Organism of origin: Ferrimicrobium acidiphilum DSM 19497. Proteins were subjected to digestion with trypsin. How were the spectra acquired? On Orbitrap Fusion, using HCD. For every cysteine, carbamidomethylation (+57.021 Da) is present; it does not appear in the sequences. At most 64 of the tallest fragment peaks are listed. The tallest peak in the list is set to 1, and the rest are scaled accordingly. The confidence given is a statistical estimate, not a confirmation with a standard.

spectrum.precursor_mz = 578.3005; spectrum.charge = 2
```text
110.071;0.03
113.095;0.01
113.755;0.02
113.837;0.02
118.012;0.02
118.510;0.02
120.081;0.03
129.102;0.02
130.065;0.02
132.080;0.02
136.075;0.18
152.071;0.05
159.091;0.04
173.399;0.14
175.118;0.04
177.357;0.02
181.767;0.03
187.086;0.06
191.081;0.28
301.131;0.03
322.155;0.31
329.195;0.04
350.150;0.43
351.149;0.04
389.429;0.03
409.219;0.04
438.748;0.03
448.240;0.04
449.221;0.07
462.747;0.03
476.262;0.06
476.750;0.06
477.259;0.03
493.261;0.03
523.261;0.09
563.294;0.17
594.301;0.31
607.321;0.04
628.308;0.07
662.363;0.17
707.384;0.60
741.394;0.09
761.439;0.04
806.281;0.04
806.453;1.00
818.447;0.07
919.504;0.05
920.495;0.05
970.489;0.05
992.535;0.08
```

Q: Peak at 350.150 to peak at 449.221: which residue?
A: gap=99.071; residue=valine (V); residue mass=99.068

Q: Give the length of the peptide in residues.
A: The peptide is 9 residues long.

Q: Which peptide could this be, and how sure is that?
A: YWVLANFSR (99%)

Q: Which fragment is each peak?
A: 806.453 y7 | 707.384 y6 | 350.150 b2 | 322.155 a2 | 594.301 y5 | 136.075 imm Y | 523.261 y4 | 992.535 y8 | 449.221 b3 | 159.091 imm W | 175.118 y1 | 409.219 y3 | 120.081 imm F
Likely interfering peptide: HYVLDLATGVVSFGPR [z=3] - 301.131 b2 | 329.195 y3 | 476.262 y4 | 563.294 y5 | 628.308 b5 | 662.363 y6 | 741.394 b6 | 818.447 y8 | 919.504 y9